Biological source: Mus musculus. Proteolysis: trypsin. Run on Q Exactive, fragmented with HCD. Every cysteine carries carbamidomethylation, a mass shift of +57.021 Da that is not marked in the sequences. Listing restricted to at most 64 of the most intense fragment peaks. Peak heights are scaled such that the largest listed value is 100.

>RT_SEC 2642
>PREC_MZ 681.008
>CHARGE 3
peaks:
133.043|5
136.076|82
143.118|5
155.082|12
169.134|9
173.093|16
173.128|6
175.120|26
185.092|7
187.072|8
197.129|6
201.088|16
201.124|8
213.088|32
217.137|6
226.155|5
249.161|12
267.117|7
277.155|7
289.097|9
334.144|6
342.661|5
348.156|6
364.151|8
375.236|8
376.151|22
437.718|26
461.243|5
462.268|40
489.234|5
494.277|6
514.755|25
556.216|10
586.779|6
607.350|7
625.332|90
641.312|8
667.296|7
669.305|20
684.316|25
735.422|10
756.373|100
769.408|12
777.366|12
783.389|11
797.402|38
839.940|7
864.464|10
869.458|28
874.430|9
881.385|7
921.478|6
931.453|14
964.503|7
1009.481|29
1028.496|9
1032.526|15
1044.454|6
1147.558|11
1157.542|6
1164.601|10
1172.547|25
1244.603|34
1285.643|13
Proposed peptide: KPPSCNIPDYLMYSTVR
Probability correct: 0.90
Elemental formula: C90H141N23O27S2
Calculated mass: 2039.9809 Da
Backbone bonds with an ion: 11 of 16
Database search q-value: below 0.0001
Source protein: Interleukin-1 receptor-like 1 (Il1rl1, P14719)
Position in protein: 113-129
Neutral mass: 2040.002 Da
Ion assignments: 133.043 [immonium C(cam)]; 136.076 [immonium Y]; 173.128 [int TV-28]; 175.120 [y1]; 185.092 [int PS]; 201.124 [int TV]; 213.088 [int PD]; 226.155 [b2]; 249.161 [int YL-28]; 277.155 [int YL]; 334.144 [b6-17^2+]; 342.661 [b6^2+]; 375.236 [y3]; 376.151 [int PDY]; 462.268 [y4]; 489.234 [int IPDY]; 586.779 [b10^2+]; 625.332 [y5]; 667.296 [b6-17]; 669.305 [int PPSCNI]; 684.316 [b6]; 756.373 [y6]; 769.408 [a7]; 797.402 [b7]; 869.458 [y7]; 1009.481 [b9]; 1032.526 [y8]; 1147.558 [y9]; 1172.547 [b10]; 1244.603 [y10]; 1285.643 [b11]